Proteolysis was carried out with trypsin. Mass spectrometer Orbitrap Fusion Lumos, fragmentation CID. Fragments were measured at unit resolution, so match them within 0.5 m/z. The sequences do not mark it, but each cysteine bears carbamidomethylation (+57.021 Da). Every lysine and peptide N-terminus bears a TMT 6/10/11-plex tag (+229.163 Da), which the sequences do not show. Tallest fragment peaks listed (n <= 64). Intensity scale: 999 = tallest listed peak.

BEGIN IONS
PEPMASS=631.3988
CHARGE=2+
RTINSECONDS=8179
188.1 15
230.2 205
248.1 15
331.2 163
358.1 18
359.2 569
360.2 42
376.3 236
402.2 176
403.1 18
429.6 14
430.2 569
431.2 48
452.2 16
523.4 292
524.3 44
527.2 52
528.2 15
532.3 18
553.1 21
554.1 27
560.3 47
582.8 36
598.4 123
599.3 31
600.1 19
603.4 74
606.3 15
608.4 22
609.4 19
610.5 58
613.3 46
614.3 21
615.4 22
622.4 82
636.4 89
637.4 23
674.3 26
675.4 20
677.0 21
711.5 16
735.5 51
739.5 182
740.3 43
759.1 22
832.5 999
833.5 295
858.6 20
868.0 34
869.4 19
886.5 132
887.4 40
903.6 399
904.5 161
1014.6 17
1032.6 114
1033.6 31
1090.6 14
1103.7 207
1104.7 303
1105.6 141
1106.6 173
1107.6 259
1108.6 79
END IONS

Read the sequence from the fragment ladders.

For the precursor at m/z 631.3988 in charge state 2+, the neutral mass is 1260.783 Da.

y ladder as read from the C-terminus, with water plus a proton (19.018) as the base:
y1 376.3: +357.3 = K(+229.16)
y2 523.4: +147.1 = F
y3 636.4: +113.0 = L/I
y4 735.5: +99.1 = V
y5 832.5: +97.0 = P
y6 903.6: +71.1 = A
From the final y ion to the whole peptide (MH+): 358.2 = E with the terminal +229.16

Stepping through the b ions from the N-terminus, beginning from a proton (1.007):
b1 359.2: +358.2 = E with the terminal +229.16
b2 430.2: +71.0 = A
b3 527.2: +97.0 = P
b5 739.5: +212.3 = a gap (could be D + P, or L/I + V, in either order)
b6 886.5: +147.0 = F
Beyond the last b ion, up to the whole peptide (MH+, less water): 357.3 = K(+229.16)

It matches EAPVLFK, which is 1260.785 Da by calculation. These steps cannot tell L from I.

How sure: secure, 99%
Assigned peaks:
331.2: a1
359.2: b1
360.2: b1 isotope
376.3: y1
402.2: a2
430.2: b2
431.2: b2 isotope
523.4: y2
524.3: y2 isotope
527.2: b3
528.2: b3 isotope
598.4: a4
608.4: b4-H2O
622.4: precursor-H2O^2+
636.4: y3
637.4: y3 isotope
735.5: y4
739.5: b5
740.3: b5 isotope
832.5: y5
833.5: y5 isotope
858.6: a6
886.5: b6
887.4: b6 isotope
903.6: y6
904.5: y6 isotope